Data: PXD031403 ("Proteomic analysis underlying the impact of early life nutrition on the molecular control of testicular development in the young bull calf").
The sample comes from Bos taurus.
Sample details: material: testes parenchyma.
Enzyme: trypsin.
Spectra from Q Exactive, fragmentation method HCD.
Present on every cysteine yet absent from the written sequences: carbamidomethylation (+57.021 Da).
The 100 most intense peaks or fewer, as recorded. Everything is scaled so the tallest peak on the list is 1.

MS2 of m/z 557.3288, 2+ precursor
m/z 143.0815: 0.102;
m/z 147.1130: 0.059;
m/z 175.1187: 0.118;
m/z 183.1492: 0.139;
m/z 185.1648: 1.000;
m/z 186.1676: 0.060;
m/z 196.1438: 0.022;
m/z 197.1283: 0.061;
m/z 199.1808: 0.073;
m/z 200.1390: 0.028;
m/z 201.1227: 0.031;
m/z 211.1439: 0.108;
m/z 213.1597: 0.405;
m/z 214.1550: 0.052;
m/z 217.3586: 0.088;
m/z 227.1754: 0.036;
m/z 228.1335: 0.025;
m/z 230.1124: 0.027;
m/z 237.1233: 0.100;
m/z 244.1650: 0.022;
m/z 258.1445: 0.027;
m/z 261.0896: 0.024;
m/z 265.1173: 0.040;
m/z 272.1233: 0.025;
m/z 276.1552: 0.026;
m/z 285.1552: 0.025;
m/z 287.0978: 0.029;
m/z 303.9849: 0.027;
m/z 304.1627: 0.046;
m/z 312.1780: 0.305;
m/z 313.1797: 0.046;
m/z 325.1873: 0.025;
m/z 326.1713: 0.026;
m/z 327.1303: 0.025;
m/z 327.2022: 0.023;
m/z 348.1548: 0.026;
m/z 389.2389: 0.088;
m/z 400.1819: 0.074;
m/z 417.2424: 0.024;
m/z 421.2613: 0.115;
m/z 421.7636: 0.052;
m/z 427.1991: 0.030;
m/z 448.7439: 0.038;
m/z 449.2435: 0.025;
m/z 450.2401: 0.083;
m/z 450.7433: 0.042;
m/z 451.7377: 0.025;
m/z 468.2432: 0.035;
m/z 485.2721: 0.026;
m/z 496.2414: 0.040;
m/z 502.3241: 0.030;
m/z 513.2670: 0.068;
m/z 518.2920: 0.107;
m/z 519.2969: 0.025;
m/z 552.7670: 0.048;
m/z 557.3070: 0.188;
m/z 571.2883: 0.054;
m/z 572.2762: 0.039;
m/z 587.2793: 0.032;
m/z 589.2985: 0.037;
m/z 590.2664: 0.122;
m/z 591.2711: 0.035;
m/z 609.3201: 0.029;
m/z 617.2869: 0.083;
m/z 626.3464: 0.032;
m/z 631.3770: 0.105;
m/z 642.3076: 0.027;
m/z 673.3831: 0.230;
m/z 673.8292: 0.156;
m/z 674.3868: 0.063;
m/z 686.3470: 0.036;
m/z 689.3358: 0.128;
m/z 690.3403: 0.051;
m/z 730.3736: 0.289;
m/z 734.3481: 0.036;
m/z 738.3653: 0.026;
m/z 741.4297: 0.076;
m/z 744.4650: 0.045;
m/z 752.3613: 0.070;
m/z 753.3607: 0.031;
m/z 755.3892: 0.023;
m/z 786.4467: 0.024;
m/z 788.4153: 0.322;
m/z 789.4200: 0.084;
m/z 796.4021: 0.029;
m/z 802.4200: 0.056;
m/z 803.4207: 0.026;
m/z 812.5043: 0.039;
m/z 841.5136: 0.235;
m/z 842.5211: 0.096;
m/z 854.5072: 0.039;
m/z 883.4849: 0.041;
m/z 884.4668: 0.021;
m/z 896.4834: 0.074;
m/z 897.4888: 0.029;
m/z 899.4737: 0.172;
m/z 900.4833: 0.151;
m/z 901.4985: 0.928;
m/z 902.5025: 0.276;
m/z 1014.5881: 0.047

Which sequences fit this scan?
VILDGNILEK
Match confidence: 99%
Close rivals: -

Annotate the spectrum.
y1 = 147.1130, a2 = 185.1648, a2 M+1 = 186.1676, internal IL-28 = 199.1808, internal NI-28 = 200.1390, b2 = 213.1597, internal IL = 227.1754, internal NI = 228.1335, y2-18 = 258.1445, y2 = 276.1552, internal GNI = 285.1552, internal DGN = 287.0978, y3 = 389.2389, internal LDGN = 400.1819, y4 = 502.3241, y6 = 673.3831, y6 M+1 = 674.3868, y7 = 788.4153, y7 M+1 = 789.4200, y8-18 = 883.4849, y8-17 = 884.4668, y8 = 901.4985, y8 M+1 = 902.5025, y9 = 1014.5881

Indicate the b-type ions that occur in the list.
b2.

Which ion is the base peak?
m/z 185.1648 is a2: the first 2 residues (VI), charge 1+, minus CO.

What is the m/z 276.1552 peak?
The peak at m/z 276.1552 is assigned to y2, which represents the last 2 residues (EK), charge 1+.